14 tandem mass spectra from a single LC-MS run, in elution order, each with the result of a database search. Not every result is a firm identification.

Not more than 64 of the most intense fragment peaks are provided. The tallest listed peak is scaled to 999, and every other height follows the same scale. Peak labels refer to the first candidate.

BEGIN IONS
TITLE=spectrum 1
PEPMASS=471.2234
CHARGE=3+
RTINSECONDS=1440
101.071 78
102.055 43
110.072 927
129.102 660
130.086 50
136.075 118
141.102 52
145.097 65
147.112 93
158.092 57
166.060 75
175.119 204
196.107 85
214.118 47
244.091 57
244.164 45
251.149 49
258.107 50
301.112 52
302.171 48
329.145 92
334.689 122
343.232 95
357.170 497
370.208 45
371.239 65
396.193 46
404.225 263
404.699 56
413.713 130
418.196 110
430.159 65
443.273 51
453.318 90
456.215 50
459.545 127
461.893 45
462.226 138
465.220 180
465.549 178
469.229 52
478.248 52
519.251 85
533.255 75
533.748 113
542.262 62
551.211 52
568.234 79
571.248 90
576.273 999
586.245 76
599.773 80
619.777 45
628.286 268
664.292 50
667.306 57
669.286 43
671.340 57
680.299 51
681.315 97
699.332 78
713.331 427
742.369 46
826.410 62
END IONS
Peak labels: 175.119: y1 | 404.225: y3 | 519.251: y4 | 576.273: y5 | 713.331: y6 | 357.170: y6 2+ | 826.410: y7 | 413.713: y7 2+ | 542.262: y9 2+ | 599.773: y10 2+ | 628.286: y11 2+ | 214.118: b2 | 329.145: b3 | 586.245: b5 | 699.332: b6 | 158.092: y1-NH3 | 469.229: y8-H2O 2+ | 533.255: y9-H2O 2+ | 533.748: y9-NH3 2+ | 619.777: y11-NH3 2+ | 196.107: b2-H2O | 568.234: b5-H2O | 681.315: b6-H2O | 129.102: a1 | 671.340: a6 | 465.220: prec-H2O 3+ | 465.549: prec-NH3 3+ | 244.091: internal DQ | 251.149: internal LH | 258.107: internal QE | 301.112: internal GDQ | 430.159: internal GDQE | 101.071: immonium Q | 102.055: immonium E | 110.072: immonium H
What it could be:
  [Formyl]-KGDQELHGDQTR 75%
  K[Formyl]GDQELHGDQTR 10%
The site of the modification is ambiguous.

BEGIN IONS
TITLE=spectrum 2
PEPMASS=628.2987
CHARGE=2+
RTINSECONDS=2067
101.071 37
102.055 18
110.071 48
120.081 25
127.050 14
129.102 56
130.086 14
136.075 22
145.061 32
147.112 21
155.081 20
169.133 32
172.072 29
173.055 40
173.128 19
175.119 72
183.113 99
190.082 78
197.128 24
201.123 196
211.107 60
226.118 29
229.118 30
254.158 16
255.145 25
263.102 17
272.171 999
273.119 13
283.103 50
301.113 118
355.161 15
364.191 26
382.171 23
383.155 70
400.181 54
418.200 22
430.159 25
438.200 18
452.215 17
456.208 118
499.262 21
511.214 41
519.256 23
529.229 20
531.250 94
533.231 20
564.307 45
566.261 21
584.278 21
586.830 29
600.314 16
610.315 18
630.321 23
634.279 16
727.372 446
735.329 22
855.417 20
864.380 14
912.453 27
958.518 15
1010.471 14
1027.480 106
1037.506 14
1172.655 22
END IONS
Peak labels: 175.119: y1 | 272.171: y2 | 531.250: y5 | 630.321: y6 | 727.372: y7 | 364.191: y7 2+ | 912.453: y9 | 1027.480: y10 | 229.118: b2 | 529.229: b5 | 255.145: y2-NH3 | 211.107: b2-H2O | 383.155: b4-H2O | 511.214: b5-H2O | 102.055: a1 | 201.123: a2 | 127.050: internal GS-H2O | 145.061: internal GS | 169.133: internal PV-CO | 173.055: internal N[Deamidated]G | 197.128: internal PV | 226.118: internal QP | 301.113: internal N[Deamidated]GQ | 400.181: internal VN[Deamidated]GQ | 456.208: internal PVGSD | 101.071: immonium Q
What it could be:
  EVN[Deamidated]GQPVGSDPR 98%
Modifications: deamidation on N3; Error: -1.0 ppm; Order not fixed by the main ion series: E1-V2, G4-Q5, G8-D10

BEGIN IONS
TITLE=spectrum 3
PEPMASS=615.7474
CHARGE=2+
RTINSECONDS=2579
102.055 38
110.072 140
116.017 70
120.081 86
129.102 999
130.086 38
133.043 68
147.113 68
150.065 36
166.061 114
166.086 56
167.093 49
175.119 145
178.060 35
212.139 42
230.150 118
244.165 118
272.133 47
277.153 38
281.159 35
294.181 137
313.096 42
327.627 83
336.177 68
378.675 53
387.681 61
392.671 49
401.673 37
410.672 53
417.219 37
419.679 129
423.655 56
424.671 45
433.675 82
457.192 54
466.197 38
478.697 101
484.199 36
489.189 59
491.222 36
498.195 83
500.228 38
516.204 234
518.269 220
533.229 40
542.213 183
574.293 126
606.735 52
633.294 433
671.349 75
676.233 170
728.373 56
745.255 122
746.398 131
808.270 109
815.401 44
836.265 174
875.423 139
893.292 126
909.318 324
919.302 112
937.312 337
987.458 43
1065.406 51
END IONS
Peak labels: 166.086: y1 | 294.181: y2 | 272.133: b2 | 516.204: b4 | 676.233: b5 | 836.265: b6 | 937.312: b7 | 1065.406: b8 | 277.153: y2-NH3 | 498.195: b4-H2O | 919.302: b7-H2O | 808.270: a6 | 909.318: a7 | 606.735: prec-H2O 2+ | 102.055: immonium E | 120.081: immonium F | 133.043: immonium C(cam)
What it could be:
  [Formyl]-SREDC[Carbamidomethyl]C[Carbamidomethyl]TKF 70%
  S[Formyl]REDC[Carbamidomethyl]C[Carbamidomethyl]TKF 15%
The site of the modification is ambiguous.

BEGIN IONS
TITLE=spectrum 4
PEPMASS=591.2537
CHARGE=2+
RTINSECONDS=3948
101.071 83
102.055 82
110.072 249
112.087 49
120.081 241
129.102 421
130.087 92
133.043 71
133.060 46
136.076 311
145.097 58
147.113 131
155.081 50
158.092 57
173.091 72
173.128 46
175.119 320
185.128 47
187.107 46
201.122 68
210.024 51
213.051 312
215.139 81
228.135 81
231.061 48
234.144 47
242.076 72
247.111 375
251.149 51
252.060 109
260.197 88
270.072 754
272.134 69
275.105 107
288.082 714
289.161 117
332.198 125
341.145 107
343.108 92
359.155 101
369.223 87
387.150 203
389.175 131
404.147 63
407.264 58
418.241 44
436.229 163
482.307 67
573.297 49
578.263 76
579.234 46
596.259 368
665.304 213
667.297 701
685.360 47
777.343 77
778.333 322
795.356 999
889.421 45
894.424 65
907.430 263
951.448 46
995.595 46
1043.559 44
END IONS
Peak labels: 175.119: y1 | 289.161: y2 | 436.229: y3 | 596.259: y4 | 667.297: y5 | 795.356: y6 | 894.424: y7 | 951.448: y8 | 231.061: b2 | 288.082: b3 | 387.150: b4 | 158.092: y1-NH3 | 272.134: y2-NH3 | 579.234: y4-NH3 | 778.333: y6-NH3 | 213.051: b2-H2O | 270.072: b3-H2O | 359.155: a4 | 228.135: internal VQ | 101.071: immonium Q | 112.087: immonium R-NH3 | 120.081: immonium F | 133.043: immonium C(cam)
What it could be:
  [Formyl]-DSGVQAC[Carbamidomethyl]FNR 85%
  DS[Formyl]GVQAC[Carbamidomethyl]FNR 5%
The site of the modification is ambiguous.
Modifications: formylation on the N-terminus and carbamidomethylation on C7; Error: -0.2 ppm; Order not fixed by the main ion series: D1-S2

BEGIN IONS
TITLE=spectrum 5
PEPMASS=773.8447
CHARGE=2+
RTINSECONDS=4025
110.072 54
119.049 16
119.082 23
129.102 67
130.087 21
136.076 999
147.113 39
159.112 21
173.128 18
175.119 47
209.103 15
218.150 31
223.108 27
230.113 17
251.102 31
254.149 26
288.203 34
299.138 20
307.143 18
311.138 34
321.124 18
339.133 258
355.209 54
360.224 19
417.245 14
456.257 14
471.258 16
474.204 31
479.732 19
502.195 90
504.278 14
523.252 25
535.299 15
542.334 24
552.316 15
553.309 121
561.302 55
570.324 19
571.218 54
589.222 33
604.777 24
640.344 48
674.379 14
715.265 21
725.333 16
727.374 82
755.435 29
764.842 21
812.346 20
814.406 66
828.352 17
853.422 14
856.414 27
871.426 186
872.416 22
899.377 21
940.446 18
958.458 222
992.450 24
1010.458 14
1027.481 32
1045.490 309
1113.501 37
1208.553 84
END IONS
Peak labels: 147.113: y1 | 218.150: y2 | 355.209: y3 | 456.257: y4 | 553.309: y5 | 640.344: y6 | 727.374: y7 | 814.406: y8 | 871.426: y9 | 958.458: y10 | 479.732: y10 2+ | 1045.490: y11 | 523.252: y11 2+ | 1208.553: y12 | 604.777: y12 2+ | 339.133: b2 | 502.195: b3 | 129.102: y1-H2O | 130.087: y1-NH3 | 535.299: y5-H2O | 853.422: y9-H2O | 940.446: y10-H2O | 1027.481: y11-H2O | 321.124: b2-H2O | 571.218: b4-H2O | 715.265: b6-H2O | 311.138: a2 | 474.204: a3 | 764.842: prec-H2O 2+ | 209.103: internal HA | 223.108: internal YS-CO | 251.102: internal YS | 110.072: immonium H | 136.076: immonium Y
What it could be:
  [Formyl]-FYYSSGSSSPTHAK 75%

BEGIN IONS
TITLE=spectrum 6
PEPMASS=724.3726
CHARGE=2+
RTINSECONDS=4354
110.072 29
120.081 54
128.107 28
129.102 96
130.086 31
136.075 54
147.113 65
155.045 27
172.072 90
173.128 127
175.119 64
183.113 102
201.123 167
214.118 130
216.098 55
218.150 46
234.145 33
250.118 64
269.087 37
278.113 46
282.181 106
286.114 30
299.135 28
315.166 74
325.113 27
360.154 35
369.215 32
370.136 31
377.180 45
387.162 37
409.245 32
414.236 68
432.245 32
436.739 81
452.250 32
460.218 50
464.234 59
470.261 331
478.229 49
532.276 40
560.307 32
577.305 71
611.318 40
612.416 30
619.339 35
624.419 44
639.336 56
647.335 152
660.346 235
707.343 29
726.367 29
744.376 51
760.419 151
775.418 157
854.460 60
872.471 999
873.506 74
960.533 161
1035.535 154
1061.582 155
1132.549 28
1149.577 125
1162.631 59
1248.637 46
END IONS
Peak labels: 147.113: y1 | 218.150: y2 | 432.245: y4 | 560.307: y5 | 647.335: y6 | 760.419: y7 | 873.506: y8 | 960.533: y9 | 1061.582: y10 | 1162.631: y11 | 172.072: b2 | 286.114: b3 | 387.162: b4 | 129.102: y1-H2O | 130.086: y1-NH3 | 201.123: y2-NH3 | 414.236: y4-H2O | 155.045: b2-NH3 | 269.087: b3-NH3 | 370.136: b4-NH3
What it could be:
  GNNTTSLLSQS[Formyl]VAK 85%
Modifications: formylation on S11; Error: -0.5 ppm; Order not fixed by the main ion series: G1-N2, S11-V12

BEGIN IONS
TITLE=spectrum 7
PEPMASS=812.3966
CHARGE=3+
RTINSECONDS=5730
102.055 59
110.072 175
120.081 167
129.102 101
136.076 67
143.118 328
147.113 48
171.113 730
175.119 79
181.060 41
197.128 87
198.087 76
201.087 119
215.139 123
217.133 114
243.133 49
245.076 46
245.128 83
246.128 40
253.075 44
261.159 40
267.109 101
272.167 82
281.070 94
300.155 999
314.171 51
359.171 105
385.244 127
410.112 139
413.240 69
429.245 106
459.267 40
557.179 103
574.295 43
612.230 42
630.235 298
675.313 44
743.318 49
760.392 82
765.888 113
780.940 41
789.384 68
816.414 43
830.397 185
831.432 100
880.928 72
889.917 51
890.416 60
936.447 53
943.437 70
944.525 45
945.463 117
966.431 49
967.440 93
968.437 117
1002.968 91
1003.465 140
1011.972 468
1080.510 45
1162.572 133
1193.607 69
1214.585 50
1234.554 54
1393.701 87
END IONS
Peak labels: 630.235: y5 | 743.318: y6 | 943.437: y8 | 1234.554: y10 | 789.384: y13 2+ | 889.917: y15 2+ | 1011.972: y17 2+ | 171.113: b2 | 300.155: b3 | 413.240: b4 | 245.076: y2-H2O | 612.230: y5-H2O | 1002.968: y17-H2O 2+ | 1003.465: y17-NH3 2+ | 143.118: a2 | 385.244: a4 | 201.087: internal AE | 215.139: internal EI-CO | 217.133: internal PF-CO | 243.133: internal EI | 245.128: internal PF | 267.109: internal HE | 314.171: internal AEI | 359.171: internal PFN | 102.055: immonium E | 110.072: immonium H | 120.081: immonium F | 136.076: immonium Y | 890.416: y15 2+ isotope
What it could be:
  VAEIPFNSTNKYQLSIHETED 90%
Modifications: none; Error: +1.1 ppm; Order not fixed by the main ion series: V1-A2, P5-F6, N7-S8, T9-K11, Y12-Q13, L14-S15, H17-D21

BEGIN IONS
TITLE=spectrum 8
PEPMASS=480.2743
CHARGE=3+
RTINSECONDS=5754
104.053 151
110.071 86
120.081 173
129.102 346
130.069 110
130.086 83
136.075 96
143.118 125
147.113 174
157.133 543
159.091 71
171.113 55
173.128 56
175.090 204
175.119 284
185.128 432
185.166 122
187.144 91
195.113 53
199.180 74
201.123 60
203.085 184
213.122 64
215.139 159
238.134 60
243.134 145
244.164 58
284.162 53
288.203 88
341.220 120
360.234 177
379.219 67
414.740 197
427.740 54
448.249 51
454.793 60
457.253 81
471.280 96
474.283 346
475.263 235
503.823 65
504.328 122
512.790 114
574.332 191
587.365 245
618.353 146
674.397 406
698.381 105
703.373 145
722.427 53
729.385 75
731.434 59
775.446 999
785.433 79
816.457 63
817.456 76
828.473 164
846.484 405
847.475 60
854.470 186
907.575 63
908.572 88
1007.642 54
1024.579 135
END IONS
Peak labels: 147.113: y1 | 698.381: y6 | 854.470: y8 | 427.740: y8 2+ | 1024.579: y10 | 512.790: y10 2+ | 203.085: b2 | 828.473: b9 | 129.102: y1-H2O | 130.086: y1-NH3 | 175.090: a2 | 104.053: immonium M | 110.071: immonium H
What it could be:
  MALVGLGVSHS[Formyl]VLK 35%

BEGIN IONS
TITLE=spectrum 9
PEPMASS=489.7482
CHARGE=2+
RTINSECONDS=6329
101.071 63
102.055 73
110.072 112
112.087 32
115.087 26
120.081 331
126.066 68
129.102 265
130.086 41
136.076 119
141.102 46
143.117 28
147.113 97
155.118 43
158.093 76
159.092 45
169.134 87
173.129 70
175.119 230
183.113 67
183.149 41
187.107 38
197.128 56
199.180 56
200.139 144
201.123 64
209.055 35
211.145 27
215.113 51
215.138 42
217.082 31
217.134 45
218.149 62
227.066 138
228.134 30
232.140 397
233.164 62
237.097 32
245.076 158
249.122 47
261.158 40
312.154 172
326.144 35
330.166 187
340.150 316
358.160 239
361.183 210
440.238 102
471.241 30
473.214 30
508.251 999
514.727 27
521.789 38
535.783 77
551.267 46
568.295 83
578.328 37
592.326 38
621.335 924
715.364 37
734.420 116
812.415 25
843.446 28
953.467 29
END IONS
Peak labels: 175.119: y1 | 232.140: y2 | 361.183: y3 | 508.251: y4 | 621.335: y5 | 734.420: y6 | 245.076: b2 | 358.160: b3 | 471.241: b4 | 158.093: y1-NH3 | 215.113: y2-NH3 | 227.066: b2-H2O | 340.150: b3-H2O | 217.082: a2 | 330.166: a3 | 173.129: internal SL-CO | 183.113: internal SL-H2O | 201.123: internal SL | 233.164: internal LF-CO | 261.158: internal LF | 102.055: immonium E | 112.087: immonium R-NH3 | 120.081: immonium F
What it could be:
  [Formyl]-ESLLFEGR 65%
  ES[Formyl]LLFEGR 20%
The site of the modification is ambiguous.

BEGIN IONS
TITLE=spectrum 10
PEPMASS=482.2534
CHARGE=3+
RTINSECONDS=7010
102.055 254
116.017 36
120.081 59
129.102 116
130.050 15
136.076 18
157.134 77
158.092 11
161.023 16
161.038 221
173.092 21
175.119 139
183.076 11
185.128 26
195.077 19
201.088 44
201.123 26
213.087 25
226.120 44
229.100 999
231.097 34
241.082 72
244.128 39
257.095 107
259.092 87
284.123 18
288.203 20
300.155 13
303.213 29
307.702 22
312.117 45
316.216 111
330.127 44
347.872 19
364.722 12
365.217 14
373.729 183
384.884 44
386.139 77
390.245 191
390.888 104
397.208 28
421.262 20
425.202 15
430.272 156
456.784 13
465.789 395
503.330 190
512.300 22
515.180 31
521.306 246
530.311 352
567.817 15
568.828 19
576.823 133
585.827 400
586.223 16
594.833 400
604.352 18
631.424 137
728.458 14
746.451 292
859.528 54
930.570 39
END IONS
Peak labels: 175.119: y1 | 303.213: y2 | 390.245: y3 | 503.330: y4 | 631.424: y5 | 316.216: y5 2+ | 746.451: y6 | 373.729: y6 2+ | 859.528: y7 | 430.272: y7 2+ | 930.570: y8 | 465.789: y8 2+ | 530.311: y9 2+ | 594.833: y10 2+ | 257.095: b2 | 386.139: b3 | 515.180: b4 | 586.223: b5 | 158.092: y1-NH3 | 307.702: y5-NH3 2+ | 364.722: y6-H2O 2+ | 365.217: y6-NH3 2+ | 421.262: y7-H2O 2+ | 456.784: y8-H2O 2+ | 521.306: y9-H2O 2+ | 585.827: y10-H2O 2+ | 116.017: a1 | 229.100: a2 | 157.134: internal AI-CO | 173.092: internal EA-CO | 183.076: internal EA-H2O | 185.128: internal AI | 201.088: internal EA | 201.123: internal LS | 231.097: internal EE-CO | 241.082: internal EE-H2O | 244.128: internal DK | 259.092: internal EE | 300.155: internal AID | 312.117: internal EEA-H2O | 330.127: internal EEA | 102.055: immonium E
What it could be:
  C[Pyro-carbamidomethyl]IEEAIDKLSKR 75%

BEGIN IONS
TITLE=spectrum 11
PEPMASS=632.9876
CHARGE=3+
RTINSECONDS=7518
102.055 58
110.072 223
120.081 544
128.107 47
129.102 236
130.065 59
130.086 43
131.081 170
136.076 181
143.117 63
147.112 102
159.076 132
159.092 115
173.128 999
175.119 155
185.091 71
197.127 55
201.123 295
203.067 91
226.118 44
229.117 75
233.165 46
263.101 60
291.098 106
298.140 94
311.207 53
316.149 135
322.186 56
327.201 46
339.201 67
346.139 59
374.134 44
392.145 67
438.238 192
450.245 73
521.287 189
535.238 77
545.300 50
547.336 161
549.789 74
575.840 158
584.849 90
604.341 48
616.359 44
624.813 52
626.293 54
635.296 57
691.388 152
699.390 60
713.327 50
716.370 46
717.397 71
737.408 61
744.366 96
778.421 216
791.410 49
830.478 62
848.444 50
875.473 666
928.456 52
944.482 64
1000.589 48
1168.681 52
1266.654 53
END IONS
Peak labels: 175.119: y1 | 322.186: y2 | 547.336: y4 | 928.456: y7 | 521.287: y8 2+ | 549.789: y9 2+ | 1266.654: y11 | 791.410: y14 2+ | 201.123: b2 | 316.149: b3 | 616.359: y5-H3PO4 | 717.397: y6-H3PO4 | 830.478: y7-H3PO4 | 1000.589: y9-H3PO4 | 1168.681: y11-H3PO4 | 584.849: y11-H3PO4 2+ | 298.140: b3-H2O | 173.128: a2 | 203.067: internal DS | 226.118: internal PAG | 229.117: internal LD | 339.201: internal PAGL | 120.081: immonium F
What it could be:
  SLDSLDPAGLLTS[Phospho]PKFR 98%
Modifications: phosphorylation on S13; Error: +0.8 ppm; Order not fixed by the main ion series: S1-L2, S4-D6, P7-A8, L11-S13, P14-K15

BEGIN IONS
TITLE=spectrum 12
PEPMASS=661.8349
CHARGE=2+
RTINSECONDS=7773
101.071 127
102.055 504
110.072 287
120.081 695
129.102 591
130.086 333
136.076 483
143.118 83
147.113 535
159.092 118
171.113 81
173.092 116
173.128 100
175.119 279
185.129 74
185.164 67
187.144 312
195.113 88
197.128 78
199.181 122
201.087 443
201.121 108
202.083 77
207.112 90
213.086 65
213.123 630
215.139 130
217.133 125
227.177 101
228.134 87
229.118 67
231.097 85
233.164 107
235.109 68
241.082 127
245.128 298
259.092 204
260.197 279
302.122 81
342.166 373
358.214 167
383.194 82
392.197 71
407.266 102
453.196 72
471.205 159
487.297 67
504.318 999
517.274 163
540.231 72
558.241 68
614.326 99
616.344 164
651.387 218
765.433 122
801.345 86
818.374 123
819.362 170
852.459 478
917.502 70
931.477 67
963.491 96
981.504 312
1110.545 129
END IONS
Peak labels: 147.113: y1 | 260.197: y2 | 407.266: y3 | 504.318: y4 | 651.387: y5 | 765.433: y6 | 852.459: y7 | 981.504: y8 | 1110.545: y9 | 213.123: b2 | 342.166: b3 | 471.205: b4 | 558.241: b5 | 129.102: y1-H2O | 130.086: y1-NH3 | 963.491: y8-H2O | 195.113: b2-H2O | 453.196: b4-H2O | 540.231: b5-H2O | 801.345: b7-H2O | 185.129: a2 | 173.092: internal AE-CO | 201.087: internal AE | 202.083: internal SN | 217.133: internal FP-CO | 231.097: internal EE-CO | 241.082: internal EE-H2O | 245.128: internal FP | 259.092: internal EE | 358.214: internal PFI | 392.197: internal FPF | 102.055: immonium E | 120.081: immonium F
What it could be:
  [Formyl]-IAEESNFPFIK 90%
Modifications: formylation on the N-terminus; Error: -0.1 ppm; Order not fixed by the main ion series: I1-A2

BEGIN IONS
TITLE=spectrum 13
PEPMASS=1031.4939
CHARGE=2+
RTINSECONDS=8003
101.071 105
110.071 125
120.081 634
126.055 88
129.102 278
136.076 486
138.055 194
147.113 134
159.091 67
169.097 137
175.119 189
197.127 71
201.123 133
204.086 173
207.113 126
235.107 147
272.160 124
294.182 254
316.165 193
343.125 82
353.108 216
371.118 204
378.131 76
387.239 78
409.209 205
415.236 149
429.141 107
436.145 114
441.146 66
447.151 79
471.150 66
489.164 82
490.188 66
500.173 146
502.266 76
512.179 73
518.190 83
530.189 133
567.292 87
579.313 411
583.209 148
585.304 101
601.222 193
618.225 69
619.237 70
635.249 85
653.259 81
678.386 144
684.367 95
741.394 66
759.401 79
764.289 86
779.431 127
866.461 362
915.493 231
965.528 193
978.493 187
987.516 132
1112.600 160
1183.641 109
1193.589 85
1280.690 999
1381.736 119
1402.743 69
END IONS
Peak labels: 147.113: y1 | 294.182: y2 | 409.209: y3 | 579.313: y5 | 678.386: y6 | 779.431: y7 | 866.461: y8 | 965.528: y9 | 1112.600: y10 | 1183.641: y11 | 1280.690: y12 | 1381.736: y13 | 235.107: b2 | 447.151: b4 | 129.102: y1-H2O | 429.141: b4-H2O | 764.289: b7-H2O | 207.113: a2 | 169.097: internal PA | 201.123: internal TV | 316.165: internal PAF | 371.118: internal AD[Dehydrated]DS | 415.236: internal PAFV | 502.266: internal PAFVS | 120.081: immonium F | 136.076: immonium Y
What it could be:
  YAD[Dehydrated]DSFTPAFVSTVGIDFK 45%
  YADD[Dehydrated]SFTPAFVSTVGIDFK 45%
The site of the modification is ambiguous.

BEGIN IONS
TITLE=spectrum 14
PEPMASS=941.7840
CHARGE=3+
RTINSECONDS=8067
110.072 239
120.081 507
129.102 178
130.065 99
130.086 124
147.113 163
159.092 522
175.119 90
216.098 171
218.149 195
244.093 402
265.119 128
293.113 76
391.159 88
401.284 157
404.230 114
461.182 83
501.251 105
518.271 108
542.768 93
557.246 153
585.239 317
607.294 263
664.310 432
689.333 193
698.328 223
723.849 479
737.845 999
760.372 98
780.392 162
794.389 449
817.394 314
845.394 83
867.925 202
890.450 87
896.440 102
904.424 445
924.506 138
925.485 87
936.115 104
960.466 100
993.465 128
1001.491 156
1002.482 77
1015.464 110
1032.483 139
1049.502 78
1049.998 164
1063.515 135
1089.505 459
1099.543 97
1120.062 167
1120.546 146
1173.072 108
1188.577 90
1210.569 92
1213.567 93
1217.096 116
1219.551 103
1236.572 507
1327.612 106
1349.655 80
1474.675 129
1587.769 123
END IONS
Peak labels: 147.113: y1 | 218.149: y2 | 404.230: y3 | 518.271: y4 | 689.333: y6 | 760.372: y7 | 817.394: y8 | 904.424: y9 | 1032.483: y10 | 1089.505: y11 | 1236.572: y12 | 1349.655: y13 | 1063.515: y19 2+ | 1120.062: y20 2+ | 1188.577: y21 2+ | 1217.096: y22 2+ | 244.093: b3 | 391.159: b4 | 585.239: b6 | 698.328: b7 | 845.394: b8 | 1001.491: b9 | 501.251: b9 2+ | 1213.567: b11 | 607.294: b11 2+ | 1327.612: b12 | 664.310: b12 2+ | 1474.675: b13 | 737.845: b13 2+ | 1587.769: b14 | 794.389: b14 2+ | 867.925: b15 2+ | 896.440: b16 2+ | 960.466: b17 2+ | 1210.569: b23 2+ | 129.102: y1-H2O | 130.086: y1-NH3 | 1015.464: y10-NH3 | 1219.551: y12-NH3 | 216.098: a3 | 557.246: a6 | 936.115: prec-NH3 3+ | 110.072: immonium H | 120.081: immonium F | 159.092: immonium W
What it could be:
  [Formyl]-SGAFGHLFRPDNFIFGQSGAGNNWAK 75%
  S[Formyl]GAFGHLFRPDNFIFGQSGAGNNWAK 10%
The site of the modification is ambiguous.

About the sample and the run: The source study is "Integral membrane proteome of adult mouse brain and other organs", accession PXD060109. The sample originates from Mus musculus. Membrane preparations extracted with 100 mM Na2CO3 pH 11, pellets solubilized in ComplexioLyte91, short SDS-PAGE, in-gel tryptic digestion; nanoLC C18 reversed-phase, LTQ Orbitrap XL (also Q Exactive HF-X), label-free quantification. Sample conditions: genotype: wild type; material: forebrain; extract: integral membrane fraction (carbonate-extracted); time: adult. The digest was prepared with trypsin.